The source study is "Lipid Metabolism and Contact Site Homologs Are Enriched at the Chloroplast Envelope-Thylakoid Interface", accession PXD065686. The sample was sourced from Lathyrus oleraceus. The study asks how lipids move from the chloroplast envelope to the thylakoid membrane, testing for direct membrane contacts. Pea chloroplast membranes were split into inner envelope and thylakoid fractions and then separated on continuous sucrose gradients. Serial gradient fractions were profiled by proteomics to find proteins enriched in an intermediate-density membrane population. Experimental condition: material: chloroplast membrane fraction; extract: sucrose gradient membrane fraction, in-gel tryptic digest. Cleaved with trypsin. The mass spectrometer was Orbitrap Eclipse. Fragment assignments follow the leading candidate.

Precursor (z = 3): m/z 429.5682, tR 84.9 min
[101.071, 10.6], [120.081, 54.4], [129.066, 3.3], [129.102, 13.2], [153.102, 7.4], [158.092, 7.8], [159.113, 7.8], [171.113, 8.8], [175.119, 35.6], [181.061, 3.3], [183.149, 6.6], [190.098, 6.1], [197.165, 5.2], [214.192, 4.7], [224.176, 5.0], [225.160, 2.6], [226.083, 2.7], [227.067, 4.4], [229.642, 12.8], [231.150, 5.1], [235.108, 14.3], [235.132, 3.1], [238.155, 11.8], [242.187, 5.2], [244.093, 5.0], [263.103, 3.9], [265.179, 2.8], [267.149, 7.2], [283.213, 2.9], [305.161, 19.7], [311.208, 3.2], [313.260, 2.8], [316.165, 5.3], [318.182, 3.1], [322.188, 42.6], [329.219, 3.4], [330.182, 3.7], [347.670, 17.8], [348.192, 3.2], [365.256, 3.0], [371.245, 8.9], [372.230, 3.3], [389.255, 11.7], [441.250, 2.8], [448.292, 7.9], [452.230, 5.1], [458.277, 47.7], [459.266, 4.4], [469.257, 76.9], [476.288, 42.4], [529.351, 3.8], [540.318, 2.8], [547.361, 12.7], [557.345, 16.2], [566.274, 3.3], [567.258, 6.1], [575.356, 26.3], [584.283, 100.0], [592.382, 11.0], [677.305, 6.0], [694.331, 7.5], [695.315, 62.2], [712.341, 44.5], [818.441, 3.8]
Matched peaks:
y1 +R: 175.119
y2 +F: 322.188
y3 +F: 469.257
y3++: 235.132
y4 +D: 584.283
y5 +Q: 712.341
b2 +KL: 242.187
b3 +F: 389.255
b4 +S: 476.288
b5 +V: 575.356
b7 +QD: 818.441
y1-NH3: 158.092
y2-NH3: 305.161
y3-NH3: 452.230
y4-H2O: 566.274
y4-NH3: 567.258
y5-H2O: 694.331
y5-NH3: 695.315
y5-H2O++: 347.670
b2-H2O: 224.176
b2-NH3: 225.160
b3-H2O: 371.245
b3-NH3: 372.230
b4-H2O: 458.277
b4-NH3: 459.266
b4-H2O++: 229.642
b5-H2O: 557.345
a2: 214.192
a4: 448.292
a5: 547.361
internal FS: 235.108
internal QD: 244.093
internal DF: 263.103
internal LFS-H2O: 330.182
internal LFS: 348.192
imm. Q: 101.071
imm. F: 120.081
ID: KLFSVQDFFR (prob. 0.99)
Modified residues: none; Bond coverage: 8 of 9; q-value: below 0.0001; Taxon: Pisum sativum